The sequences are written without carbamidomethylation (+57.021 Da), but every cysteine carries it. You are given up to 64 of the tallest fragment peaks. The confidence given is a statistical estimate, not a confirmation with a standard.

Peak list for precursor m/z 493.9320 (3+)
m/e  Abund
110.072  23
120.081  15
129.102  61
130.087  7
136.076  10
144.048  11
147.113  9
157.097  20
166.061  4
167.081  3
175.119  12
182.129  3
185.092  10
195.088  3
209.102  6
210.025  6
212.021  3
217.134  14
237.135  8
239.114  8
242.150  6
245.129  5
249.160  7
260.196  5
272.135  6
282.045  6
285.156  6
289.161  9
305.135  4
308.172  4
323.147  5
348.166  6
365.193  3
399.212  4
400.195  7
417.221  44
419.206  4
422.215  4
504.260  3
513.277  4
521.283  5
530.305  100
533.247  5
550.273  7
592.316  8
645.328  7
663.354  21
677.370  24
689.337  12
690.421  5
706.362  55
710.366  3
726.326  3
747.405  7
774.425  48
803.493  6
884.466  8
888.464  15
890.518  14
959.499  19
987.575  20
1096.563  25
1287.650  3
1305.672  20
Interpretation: [Carbamyl]-IQVHANPFLQNR (90%)
Precursor error: -0.1 ppm; Bonds covered: 11 of 11; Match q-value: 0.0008; Organism: Nematostella vectensis
Peak assignments: 175.12 [y(1)] | 289.16 [y(2)] | 417.22 [y(3)] | 530.31 [y(4)] | 677.37 [y(5)] | 774.43 [y(6)] | 888.46 [y(7)] | 959.50 [y(8)] | 1096.56 [y(9)] | 157.10 [b(1)] | 285.16 [b(2)] | 521.28 [b(4)] | 592.32 [b(5)] | 706.36 [b(6)] | 1305.67 [b(11)] | 272.14 [y(2)-NH3] | 399.21 [y(3)-H2O] | 400.20 [y(3)-NH3] | 513.28 [y(4)-NH3] | 504.26 [b(4)-NH3] | 689.34 [b(6)-NH3] | 1287.65 [b(11)-H2O] | 129.10 [a(1)] | 209.10 [int(HA)] | 217.13 [int(PF-CO)] | 237.14 [int(VH)] | 242.15 [int(LQ)] | 245.13 [int(PF)] | 308.17 [int(VHA)] | 323.15 [int(HAN)] | 365.19 [int(QVH)] | 422.22 [int(VHAN)] | 110.07 [H immonium] | 120.08 [F immonium]

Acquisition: Taxonomy: Nematostella vectensis. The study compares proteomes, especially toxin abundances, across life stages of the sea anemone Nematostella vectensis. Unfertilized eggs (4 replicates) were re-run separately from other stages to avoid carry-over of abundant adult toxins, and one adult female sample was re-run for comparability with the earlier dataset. Proteolysis: trypsin. Instrument = Q Exactive. These are deconvoluted peaks, so an ion of higher charge, the precursor included, can appear at its 1+ m/z.